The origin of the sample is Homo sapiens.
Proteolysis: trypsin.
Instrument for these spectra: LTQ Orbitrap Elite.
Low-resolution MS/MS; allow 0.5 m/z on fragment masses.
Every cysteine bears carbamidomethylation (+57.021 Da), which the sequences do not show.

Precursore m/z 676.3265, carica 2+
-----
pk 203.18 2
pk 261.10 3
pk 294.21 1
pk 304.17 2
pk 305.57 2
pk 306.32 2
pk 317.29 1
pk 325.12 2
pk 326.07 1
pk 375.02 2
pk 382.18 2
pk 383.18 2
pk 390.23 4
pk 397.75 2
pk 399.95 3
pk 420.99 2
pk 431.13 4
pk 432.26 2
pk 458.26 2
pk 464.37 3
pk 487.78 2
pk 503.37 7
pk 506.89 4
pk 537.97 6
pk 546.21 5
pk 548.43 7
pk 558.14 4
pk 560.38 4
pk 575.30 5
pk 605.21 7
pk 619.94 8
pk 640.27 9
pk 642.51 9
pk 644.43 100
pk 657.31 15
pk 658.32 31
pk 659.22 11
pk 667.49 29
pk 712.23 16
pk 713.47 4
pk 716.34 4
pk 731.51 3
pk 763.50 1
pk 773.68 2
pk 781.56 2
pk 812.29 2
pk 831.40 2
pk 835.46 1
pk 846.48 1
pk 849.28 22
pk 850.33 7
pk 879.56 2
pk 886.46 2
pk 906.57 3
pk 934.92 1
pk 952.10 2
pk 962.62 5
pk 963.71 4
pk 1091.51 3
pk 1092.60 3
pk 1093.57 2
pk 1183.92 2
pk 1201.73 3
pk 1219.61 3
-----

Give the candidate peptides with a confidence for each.
LM[Oxidation]ELHGEGSSSGK[Label:2H(4)]
How sure: secure

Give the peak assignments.
ion	m/z
y8	712.23
y9	849.28
y10	962.62
y11	1091.51
y11 2+	546.21
y12 2+	619.94
b2	261.10
b3	390.23
b4	503.37
b5	640.27
y9-H2O	831.40
precursor-H2O 2+	667.49
y9 iso1	850.33
y10 iso1	963.71